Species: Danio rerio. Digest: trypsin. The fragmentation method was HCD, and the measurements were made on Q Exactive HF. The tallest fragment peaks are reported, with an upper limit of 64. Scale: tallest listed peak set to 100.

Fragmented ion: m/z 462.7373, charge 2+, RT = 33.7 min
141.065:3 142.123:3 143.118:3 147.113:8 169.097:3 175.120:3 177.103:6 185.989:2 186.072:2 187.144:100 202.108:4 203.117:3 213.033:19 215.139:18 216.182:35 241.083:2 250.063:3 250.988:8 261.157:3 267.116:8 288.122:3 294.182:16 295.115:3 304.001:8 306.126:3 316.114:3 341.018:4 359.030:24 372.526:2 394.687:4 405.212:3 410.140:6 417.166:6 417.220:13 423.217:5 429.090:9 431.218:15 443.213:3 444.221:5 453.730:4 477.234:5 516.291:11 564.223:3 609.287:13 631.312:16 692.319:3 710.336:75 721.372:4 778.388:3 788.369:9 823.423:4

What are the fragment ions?
y1 147.113
y2 294.182
y5 609.287
y6 710.336
y7 823.423
b2 215.139
y3-18 405.212
y6-18 692.319
a2 187.144
p-18^2+ 453.730
int. TGE 288.122
int. GEE 316.114

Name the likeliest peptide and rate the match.
TLTGEEFK
P(correct): 99%